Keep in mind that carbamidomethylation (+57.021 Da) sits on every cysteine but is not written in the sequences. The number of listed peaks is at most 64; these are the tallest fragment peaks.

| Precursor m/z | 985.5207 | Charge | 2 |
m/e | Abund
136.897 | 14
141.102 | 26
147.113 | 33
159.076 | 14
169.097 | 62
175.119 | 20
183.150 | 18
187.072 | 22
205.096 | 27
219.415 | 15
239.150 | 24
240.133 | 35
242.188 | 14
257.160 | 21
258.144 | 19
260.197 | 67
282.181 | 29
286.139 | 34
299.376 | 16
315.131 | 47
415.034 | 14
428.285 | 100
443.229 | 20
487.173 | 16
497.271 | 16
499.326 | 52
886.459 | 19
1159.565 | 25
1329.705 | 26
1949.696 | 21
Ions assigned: y1 +K (147.113), y2 +L (260.197), y4 +PA (428.285), y5 +A (499.326), y9 (886.459), y12 +TGD (1159.565), b2 +KQ (257.160), b4 +GE (443.229), y2-H2O (242.188), b2-H2O (239.150), b2-NH3 (240.133), AP-CO internal (141.102), TG internal (159.076), AP internal (169.097), GE internal (187.072), VTG internal (258.144), PAL internal (282.181), GEV internal (286.139), QGE internal (315.131)
Sequences that fit:
- KQGEVVAVTGDGTNDAPALK, probability 0.90
Modifications: none; Formula: C83H140N24O31; Calculated mass: 1969.0116 Da; Precursor mass error: +7.7 ppm; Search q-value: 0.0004; From protein: Calcium-transporting ATPase (CHLRE_02g145100v5, A0A2K3E3U6); Taxon: Chlamydomonas reinhardtii

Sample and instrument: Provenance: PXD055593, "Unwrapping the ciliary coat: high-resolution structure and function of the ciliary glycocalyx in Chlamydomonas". The sample under study is from Chlamydomonas reinhardtii. For digestion, trypsin was used. Fragmentation was carried out by HCD, with Q Exactive HF as the instrument.